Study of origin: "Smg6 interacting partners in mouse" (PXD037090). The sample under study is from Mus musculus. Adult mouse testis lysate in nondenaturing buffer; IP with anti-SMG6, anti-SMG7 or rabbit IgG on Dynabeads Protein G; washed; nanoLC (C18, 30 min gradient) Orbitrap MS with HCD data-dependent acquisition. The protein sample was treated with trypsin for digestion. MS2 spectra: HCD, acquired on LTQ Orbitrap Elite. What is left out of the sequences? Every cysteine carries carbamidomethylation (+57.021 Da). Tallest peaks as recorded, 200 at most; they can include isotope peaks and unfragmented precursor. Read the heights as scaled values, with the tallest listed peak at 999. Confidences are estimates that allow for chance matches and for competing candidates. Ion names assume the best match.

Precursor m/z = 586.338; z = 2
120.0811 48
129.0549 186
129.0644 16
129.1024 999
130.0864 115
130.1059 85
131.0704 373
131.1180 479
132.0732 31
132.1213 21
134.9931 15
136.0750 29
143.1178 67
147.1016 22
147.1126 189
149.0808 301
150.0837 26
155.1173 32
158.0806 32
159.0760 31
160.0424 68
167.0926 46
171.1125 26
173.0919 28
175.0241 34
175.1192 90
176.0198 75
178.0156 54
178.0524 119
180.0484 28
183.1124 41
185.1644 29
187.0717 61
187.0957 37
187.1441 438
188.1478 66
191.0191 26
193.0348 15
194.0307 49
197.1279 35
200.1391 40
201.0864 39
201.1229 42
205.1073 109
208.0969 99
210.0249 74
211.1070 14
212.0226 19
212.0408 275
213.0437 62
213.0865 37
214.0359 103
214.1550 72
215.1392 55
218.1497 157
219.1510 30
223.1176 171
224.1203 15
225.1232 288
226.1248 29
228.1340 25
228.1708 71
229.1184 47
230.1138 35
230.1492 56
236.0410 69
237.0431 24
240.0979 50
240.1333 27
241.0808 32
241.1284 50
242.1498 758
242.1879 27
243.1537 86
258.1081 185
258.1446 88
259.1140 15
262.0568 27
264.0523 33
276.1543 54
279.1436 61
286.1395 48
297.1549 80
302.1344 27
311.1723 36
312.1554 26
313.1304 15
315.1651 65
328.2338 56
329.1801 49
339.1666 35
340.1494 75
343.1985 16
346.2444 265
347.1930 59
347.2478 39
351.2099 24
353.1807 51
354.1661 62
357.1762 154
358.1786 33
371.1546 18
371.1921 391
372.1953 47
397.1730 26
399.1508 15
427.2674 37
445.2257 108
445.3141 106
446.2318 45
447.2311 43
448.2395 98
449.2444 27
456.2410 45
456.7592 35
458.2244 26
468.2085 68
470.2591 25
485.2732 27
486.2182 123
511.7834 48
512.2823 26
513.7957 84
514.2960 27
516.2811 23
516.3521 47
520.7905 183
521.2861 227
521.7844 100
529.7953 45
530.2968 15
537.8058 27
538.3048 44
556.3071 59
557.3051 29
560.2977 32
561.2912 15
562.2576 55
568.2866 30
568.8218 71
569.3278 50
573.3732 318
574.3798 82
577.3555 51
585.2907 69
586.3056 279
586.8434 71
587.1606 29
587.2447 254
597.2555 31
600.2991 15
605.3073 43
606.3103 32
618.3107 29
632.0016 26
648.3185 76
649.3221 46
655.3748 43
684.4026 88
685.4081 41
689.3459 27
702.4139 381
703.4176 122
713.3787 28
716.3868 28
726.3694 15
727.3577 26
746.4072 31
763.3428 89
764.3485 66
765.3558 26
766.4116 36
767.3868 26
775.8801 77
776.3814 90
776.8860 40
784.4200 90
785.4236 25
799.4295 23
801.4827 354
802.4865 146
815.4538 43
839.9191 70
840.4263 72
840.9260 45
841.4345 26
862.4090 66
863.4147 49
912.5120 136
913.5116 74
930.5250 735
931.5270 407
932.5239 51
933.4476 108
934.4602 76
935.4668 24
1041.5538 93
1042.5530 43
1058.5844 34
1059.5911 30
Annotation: 147.1126 is y1 +K, 218.1497 is y2 +A, 346.2444 is y3 +K, 445.3141 is y4 +V, 516.3521 is y5 +A, 573.3732 is y6 +G, 702.4139 is y7 +E, 801.4827 is y8 +V, 930.5250 is y9 +E, 1058.5844 is y10 +Q, 529.7953 is y10²⁺, 242.1498 is b2 +LQ, 371.1921 is b3 +E, 470.2591 is b4 +V, 727.3577 is b7 +EGA, 129.1024 is y1-H2O, 130.0864 is y1-NH3, 200.1391 is y2-H2O, 201.1229 is y2-NH3, 328.2338 is y3-H2O, 684.4026 is y7-H2O, 912.5120 is y9-H2O, 456.7592 is y9-H2O²⁺, 1041.5538 is y10-NH3, 520.7905 is y10-H2O²⁺, 521.2861 is y10-NH3²⁺, 225.1232 is b2-NH3, 353.1807 is b3-H2O, 354.1661 is b3-NH3, 214.1550 is a2, 343.1985 is a3, 129.0644 is internal GA, 143.1178 is internal AV-CO, 159.0760 is internal EG-CO, 171.1125 is internal AV, 187.0717 is internal EG, 211.1070 is internal EV-H2O, 228.1340 is internal GAV, 228.1708 is internal VK, 229.1184 is internal EV, 230.1138 is internal QE-CO, 240.0979 is internal QE-H2O, 258.1081 is internal QE, 286.1395 is internal VEG, 339.1666 is internal QEV-H2O, 357.1762 is internal QEV, 486.2182 is internal QEVE, 130.1059 is y1-H2O 13C, 219.1510 is y2 13C, 226.1248 is b2-NH3 13C, 243.1537 is b2 13C, 259.1140 is internal QE 13C, 347.2478 is y3 13C, 358.1786 is internal QEV 13C, 372.1953 is b3 13C, 521.7844 is y10-NH3²⁺ 13C, 530.2968 is y10²⁺ 13C, 574.3798 is y6 13C, 685.4081 is y7-H2O 13C, 703.4176 is y7 13C, 802.4865 is y8 13C, 913.5116 is y9-H2O 13C, 931.5270 is y9 13C, 932.5239 is y9 13C2, 1042.5530 is y10-NH3 13C, 1059.5911 is y10 13C
Best candidate: LQEVEGAVKAK
Reliability: 0.99
Mods: none | Formula: C51H90N14O17 | Calculated monoisotopic mass: 1170.6608 Da | Explained intensity: 51% | Bonds covered: 10 of 10 | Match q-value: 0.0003 | From protein: Myosin-11 (Myh11, O08638) | Order taken from the database: none